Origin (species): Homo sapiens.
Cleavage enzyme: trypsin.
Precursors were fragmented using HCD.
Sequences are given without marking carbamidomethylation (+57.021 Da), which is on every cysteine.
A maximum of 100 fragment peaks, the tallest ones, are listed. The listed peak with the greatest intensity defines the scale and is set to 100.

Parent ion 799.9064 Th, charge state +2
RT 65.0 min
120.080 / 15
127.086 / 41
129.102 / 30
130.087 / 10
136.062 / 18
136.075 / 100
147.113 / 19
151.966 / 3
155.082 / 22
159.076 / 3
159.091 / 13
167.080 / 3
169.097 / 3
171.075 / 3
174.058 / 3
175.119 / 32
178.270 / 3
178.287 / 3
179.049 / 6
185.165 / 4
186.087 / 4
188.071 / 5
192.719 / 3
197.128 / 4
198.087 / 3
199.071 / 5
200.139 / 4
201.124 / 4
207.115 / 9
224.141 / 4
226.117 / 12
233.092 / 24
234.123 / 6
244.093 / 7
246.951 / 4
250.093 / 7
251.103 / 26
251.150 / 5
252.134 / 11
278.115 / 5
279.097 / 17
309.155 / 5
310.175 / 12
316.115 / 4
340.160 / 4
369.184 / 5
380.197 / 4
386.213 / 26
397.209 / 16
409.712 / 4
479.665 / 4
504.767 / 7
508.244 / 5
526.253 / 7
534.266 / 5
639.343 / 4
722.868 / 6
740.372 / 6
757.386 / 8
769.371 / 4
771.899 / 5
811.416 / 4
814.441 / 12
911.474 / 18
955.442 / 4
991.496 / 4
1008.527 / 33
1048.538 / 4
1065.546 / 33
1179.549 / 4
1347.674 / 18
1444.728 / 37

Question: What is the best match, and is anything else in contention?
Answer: GPPGPQGPPGPPGPSFR (99%)

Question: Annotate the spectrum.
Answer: 175.12 -> y1; 911.47 -> y9; 1008.53 -> y10; 504.77 -> y10(2+); 1065.55 -> y11; 1347.67 -> y14; 1444.73 -> y15; 722.87 -> y15(2+); 155.08 -> b2; 252.13 -> b3; 309.16 -> b4; 534.27 -> b6; 740.37 -> y7-17; 991.50 -> y10-17; 234.12 -> b3-18; 127.09 -> a2; 224.14 -> a3; 340.16 -> internal-GPQG; 120.08 -> imm. F